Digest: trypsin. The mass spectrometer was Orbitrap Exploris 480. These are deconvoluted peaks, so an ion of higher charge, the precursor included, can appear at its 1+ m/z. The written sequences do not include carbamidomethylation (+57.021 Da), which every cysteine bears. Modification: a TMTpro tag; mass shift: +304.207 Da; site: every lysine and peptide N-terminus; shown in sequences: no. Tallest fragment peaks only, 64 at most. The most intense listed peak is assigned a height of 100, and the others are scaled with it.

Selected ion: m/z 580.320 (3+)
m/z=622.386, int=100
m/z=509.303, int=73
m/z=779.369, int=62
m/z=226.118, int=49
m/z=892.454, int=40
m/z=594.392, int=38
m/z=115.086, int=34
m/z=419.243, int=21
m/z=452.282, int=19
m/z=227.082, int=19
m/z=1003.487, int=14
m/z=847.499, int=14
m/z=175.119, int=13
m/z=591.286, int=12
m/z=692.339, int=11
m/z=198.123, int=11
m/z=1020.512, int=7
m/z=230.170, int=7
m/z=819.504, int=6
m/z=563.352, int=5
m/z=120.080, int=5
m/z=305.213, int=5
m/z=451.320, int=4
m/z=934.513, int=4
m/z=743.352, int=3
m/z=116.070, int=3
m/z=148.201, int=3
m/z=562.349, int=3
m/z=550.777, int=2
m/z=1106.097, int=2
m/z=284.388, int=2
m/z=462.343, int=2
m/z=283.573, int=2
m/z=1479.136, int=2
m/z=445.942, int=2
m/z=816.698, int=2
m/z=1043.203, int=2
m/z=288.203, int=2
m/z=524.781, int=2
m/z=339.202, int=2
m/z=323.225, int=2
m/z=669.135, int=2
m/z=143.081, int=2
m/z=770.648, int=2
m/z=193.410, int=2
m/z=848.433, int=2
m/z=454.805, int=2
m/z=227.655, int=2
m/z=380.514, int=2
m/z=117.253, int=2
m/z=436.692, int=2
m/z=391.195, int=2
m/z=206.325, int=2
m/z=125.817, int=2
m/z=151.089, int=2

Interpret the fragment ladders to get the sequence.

With a charge of 3+, the precursor at m/z 580.320 amounts to 1737.938 Da as a neutral molecule.

y ladder from the C-terminus, baseline water + proton = 19.018:
y1 175.119: +156.101 = R
y2 288.203: +113.084 = L/I
y3 419.243: +131.040 = M
y5 591.286: +172.043 = a gap that may be D + G (this step gives no order)
y6 692.339: +101.053 = T
y7 779.369: +87.030 = S
y8 892.454: +113.085 = L/I
y9 1020.512: +128.058 = Q
What remains between the final y ion and the whole peptide (MH+)? 718.43 = an open gap

b ions in order from the N-terminus, measured from a proton (1.007):
b1 452.282: +451.275 = F with the terminal +304.21
b2 509.303: +57.021 = G
b3 622.386: +113.083 = L/I
b5 847.499: +225.113 = a gap that may be P + Q (this step gives no order)

From b 622.386, y 1020.512 and the neutral mass: 97.05 = P

Sequence with mass gaps: FGLPQLST[172.043]MLR. I and L are not distinguished.

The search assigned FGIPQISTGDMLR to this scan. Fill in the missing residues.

GD weighs 172.048, for the gap of 172.043.
Its calculated mass is 1737.941 Da, and the precursor gives 1737.938.

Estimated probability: 99%
Annotation:
* 120.080 = imm F
* 175.119 = y1
* 198.123 = internal-PQ-CO
* 226.118 = internal-PQ
* 288.203 = y2
* 305.213 = whole tag
* 339.202 = internal-IPQ
* 419.243 = y3
* 452.282 = b1
* 509.303 = b2
* 550.777 = y10-NH3(2+)
* 591.286 = y5
* 594.392 = a3
* 622.386 = b3
* 692.339 = y6
* 779.369 = y7
* 819.504 = a5
* 847.499 = b5
* 892.454 = y8
* 1003.487 = y9-NH3
* 1020.512 = y9